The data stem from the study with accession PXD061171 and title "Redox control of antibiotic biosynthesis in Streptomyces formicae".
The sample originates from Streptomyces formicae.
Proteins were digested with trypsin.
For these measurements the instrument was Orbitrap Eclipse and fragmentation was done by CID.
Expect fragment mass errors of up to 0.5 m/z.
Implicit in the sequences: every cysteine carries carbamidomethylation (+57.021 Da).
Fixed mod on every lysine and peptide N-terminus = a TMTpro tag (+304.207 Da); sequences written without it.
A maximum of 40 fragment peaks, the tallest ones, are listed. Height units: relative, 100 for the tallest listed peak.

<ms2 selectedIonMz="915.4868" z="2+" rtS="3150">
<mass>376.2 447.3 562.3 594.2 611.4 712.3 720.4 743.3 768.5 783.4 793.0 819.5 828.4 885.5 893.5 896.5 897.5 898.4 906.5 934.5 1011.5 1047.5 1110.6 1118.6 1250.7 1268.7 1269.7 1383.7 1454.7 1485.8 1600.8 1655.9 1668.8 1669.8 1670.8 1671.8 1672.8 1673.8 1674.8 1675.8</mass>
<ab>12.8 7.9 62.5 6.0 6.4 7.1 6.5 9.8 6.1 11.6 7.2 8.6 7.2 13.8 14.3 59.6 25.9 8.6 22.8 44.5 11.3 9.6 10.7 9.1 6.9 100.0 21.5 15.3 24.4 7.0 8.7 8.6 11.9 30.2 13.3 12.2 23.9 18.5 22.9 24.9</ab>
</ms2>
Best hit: AADGTVDIATHEVAR, near certain, 99%
Modifications: only the fixed ones
Formula: C71[13C]7H129N21[15N]2O27
Error: -0.7 ppm
Explained intensity: 69%
Bonds covered: 12 of 14
Protein: Peroxynitrite isomerase (KY5_1368, A0A291Q4F7)
Order taken from the database: G4-T5, H11-E12
Assigned peaks:
  611.4 y5
  712.3 y6 +T
  783.4 y7 +A
  896.5 y8 +I
  1011.5 y9 +D
  1110.6 y10 +V
  1268.7 y12 +GT
  1383.7 y13 +D
  1454.7 y14 +A
  376.2 b1 +A
  447.3 b2 +A
  562.3 b3 +D
  720.4 b5 +GT
  819.5 b6 +V
  934.5 b7 +D
  1047.5 b8 +I
  1118.6 b9 +A
  1485.8 b12 +THE
  743.3 b12^2
  793.0 b13^2 +V
  1655.9 b14 +A
  828.4 b14^2
  594.2 y5-NH3
  1250.7 y12-H2O
  897.5 y8 isotope
  1269.7 y12 isotope